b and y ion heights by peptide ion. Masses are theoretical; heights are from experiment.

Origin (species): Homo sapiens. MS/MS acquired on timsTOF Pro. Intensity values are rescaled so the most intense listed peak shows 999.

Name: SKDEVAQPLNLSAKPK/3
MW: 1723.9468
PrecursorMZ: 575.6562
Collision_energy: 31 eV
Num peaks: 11
244.166 906 y2
428.214 755 b8(2+)
460.204 859 b4
484.300 837 y9(2+)
530.330 116 y5
559.272 755 b5
630.309 349 b6
643.414 523 y6
757.457 999 y7
758.368 790 b7
967.594 279 y9

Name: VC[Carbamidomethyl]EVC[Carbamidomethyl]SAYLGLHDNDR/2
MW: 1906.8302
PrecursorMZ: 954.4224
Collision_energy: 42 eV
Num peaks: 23
260.106 411 b2
290.146 271 y2
389.149 999 b3
404.189 402 y3
488.217 420 b4
519.216 737 y4
648.248 439 b5
656.275 484 y5
735.280 45 b6
769.359 335 y6
806.317 398 b7
826.380 845 y7
939.464 145 y8
969.380 230 b8
1082.464 95 b9
1102.528 339 y9
1139.486 45 b10
1173.565 185 y10
1252.570 50 b11
1260.597 59 y11
1420.627 280 y12
1519.696 127 y13
1648.738 194 y14

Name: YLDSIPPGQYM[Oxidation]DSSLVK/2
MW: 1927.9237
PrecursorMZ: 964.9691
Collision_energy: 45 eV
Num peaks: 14
246.181 255 y2
277.155 999 b2
392.182 627 b3
479.214 606 b4
533.329 723 y5
592.298 542 b5
648.356 287 y6
689.350 500 b6
843.425 223 b8
958.455 266 y8
1143.535 361 y10
1240.588 553 y11
1337.641 723 y12
1450.725 330 y13